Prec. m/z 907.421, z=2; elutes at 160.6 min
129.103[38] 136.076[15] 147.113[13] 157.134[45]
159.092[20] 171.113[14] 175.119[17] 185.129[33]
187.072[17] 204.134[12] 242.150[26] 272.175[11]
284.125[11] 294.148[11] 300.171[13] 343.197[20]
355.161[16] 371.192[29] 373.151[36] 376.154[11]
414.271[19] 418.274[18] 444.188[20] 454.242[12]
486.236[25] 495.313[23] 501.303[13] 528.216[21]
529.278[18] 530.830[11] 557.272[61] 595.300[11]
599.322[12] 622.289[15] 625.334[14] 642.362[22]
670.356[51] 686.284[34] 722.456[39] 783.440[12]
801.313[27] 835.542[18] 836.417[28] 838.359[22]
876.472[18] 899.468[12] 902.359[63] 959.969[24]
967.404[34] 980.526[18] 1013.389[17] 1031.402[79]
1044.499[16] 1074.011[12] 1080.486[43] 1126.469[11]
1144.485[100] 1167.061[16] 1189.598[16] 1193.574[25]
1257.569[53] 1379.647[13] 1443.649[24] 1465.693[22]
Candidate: AIGEWLLETDGTSM[Oxidation]M[Oxidation]K
Confidence: almost certain, 99%
Chemical formula: C77H124N18O28S2 | Theoretical neutral mass: 1812.8274 Da | Explained intensity: 70% | Bonds covered: 12 of 15 | Measured neutral mass: 1812.827 Da | Residues whose order the peaks leave open: A1-I2, G11-T12, S13-M14
Fragment ions:
129.103[38] [y1-18] 136.076[15] [?] 147.113[13] [y1] 157.134[45] [a2]
159.092[20] [Imm-W] 171.113[14] [int(IG)] 175.119[17] [?] 185.129[33] [b2]
187.072[17] [int(GE)] 204.134[12] [?] 242.150[26] [b3] 272.175[11] [int(WL-28)]
284.125[11] [?] 294.148[11] [y2] 300.171[13] [int(WL)] 343.197[20] [a4]
355.161[16] [?] 371.192[29] [b4] 373.151[36] [int(GEW)] 376.154[11] [?]
414.271[19] [?] 418.274[18] [?] 444.188[20] [?] 454.242[12] [?]
486.236[25] [int(IGEW)] 495.313[23] [?] 501.303[13] [?] 528.216[21] [y4]
529.278[18] [a5] 530.830[11] [?] 557.272[61] [b5] 595.300[11] [?]
599.322[12] [?] 622.289[15] [y6-64] 625.334[14] [?] 642.362[22] [a6]
670.356[51] [b6] 686.284[34] [y6] 722.456[39] [?] 783.440[12] [b7]
801.313[27] [y7] 835.542[18] [?] 836.417[28] [?] 838.359[22] [y8-64]
876.472[18] [?] 899.468[12] [?] 902.359[63] [y8] 959.969[24] [?]
967.404[34] [y9-64] 980.526[18] [?] 1013.389[17] [y9-18] 1031.402[79] [y9]
1044.499[16] [?] 1074.011[12] [?] 1080.486[43] [y10-64] 1126.469[11] [y10-18]
1144.485[100] [y10] 1167.061[16] [?] 1189.598[16] [?] 1193.574[25] [y11-64]
1257.569[53] [y11] 1379.647[13] [y12-64] 1443.649[24] [y12] 1465.693[22] [?]

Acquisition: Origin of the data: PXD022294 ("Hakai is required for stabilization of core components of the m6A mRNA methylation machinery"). Species: Drosophila melanogaster. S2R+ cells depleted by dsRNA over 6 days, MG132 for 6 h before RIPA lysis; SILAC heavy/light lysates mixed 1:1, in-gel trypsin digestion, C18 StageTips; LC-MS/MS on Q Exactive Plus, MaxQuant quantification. Conditions of this sample: strain: S2R+; material: cells; genotype: control knockdown (lacZ dsRNA). Proteolysis was carried out with trypsin. Acquired on Q Exactive Plus with HCD.